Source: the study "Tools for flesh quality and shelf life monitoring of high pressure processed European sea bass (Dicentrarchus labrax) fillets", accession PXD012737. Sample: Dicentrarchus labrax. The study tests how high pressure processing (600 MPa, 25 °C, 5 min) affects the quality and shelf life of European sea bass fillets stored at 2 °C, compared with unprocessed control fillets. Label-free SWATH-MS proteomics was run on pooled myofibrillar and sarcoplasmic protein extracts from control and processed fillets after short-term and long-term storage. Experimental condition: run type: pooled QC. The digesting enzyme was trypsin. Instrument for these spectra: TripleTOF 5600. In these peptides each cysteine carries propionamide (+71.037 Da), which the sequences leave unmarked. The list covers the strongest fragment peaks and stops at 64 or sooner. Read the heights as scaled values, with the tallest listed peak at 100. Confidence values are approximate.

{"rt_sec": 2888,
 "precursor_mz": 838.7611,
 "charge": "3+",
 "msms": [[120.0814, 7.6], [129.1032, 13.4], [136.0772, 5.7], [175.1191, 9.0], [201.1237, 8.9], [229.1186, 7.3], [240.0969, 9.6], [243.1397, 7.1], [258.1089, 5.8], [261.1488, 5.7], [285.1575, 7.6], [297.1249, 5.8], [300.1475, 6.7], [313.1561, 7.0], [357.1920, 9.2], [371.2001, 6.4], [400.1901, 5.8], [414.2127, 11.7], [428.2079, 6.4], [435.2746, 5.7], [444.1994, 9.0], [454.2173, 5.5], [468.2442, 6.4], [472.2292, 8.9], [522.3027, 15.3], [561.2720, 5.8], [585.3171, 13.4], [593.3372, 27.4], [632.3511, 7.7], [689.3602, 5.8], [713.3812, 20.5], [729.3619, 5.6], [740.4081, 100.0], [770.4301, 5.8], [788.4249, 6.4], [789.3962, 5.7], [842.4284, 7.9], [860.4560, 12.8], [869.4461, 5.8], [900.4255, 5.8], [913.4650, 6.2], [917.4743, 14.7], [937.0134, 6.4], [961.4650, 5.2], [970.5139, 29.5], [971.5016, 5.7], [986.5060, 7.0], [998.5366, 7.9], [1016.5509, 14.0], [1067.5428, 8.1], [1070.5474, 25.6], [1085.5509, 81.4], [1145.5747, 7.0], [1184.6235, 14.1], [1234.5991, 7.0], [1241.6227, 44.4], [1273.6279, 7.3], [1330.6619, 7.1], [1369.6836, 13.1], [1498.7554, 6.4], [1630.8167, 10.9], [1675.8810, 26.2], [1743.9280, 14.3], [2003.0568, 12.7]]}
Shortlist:
#1 DIKDLQFGVEQGVDMVFASFIR, probability 0.99
Modifications: none; Theoretical neutral mass: 2513.2624 Da; Precursor mass error: -0.4 ppm; Matched intensity: 68%; Backbone bonds with an ion: 16 of 21; Observed mass: 2513.261 Da; Residues whose order the peaks leave open: D1-I2, K3-L5, M15-V16, F20-I21
Peaks accounted for: 120.0814 -> imm(F) | 175.1191 -> y1 | 201.1237 -> a2 | 229.1186 -> b2 | 240.0969 -> internal-EQ-H2O | 258.1089 -> internal-EQ | 285.1575 -> internal-QGV | 357.1920 -> b6++ | 435.2746 -> y3 | 522.3027 -> y4 | 585.3171 -> b5 | 593.3372 -> y5 | 713.3812 -> b6 | 740.4081 -> y6 | 842.4284 -> b7-H2O | 860.4560 -> b7 | 917.4743 -> b8 | 961.4650 -> b17++ | 970.5139 -> y8 | 998.5366 -> b9-H2O | 1016.5509 -> b9 | 1067.5428 -> y9-H2O | 1070.5474 -> y19-H2O++ | 1085.5509 -> y9 | 1145.5747 -> b10 | 1184.6235 -> y10 | 1241.6227 -> y11 | 1273.6279 -> b11 | 1330.6619 -> b12 | 1369.6836 -> y12 | 1498.7554 -> y13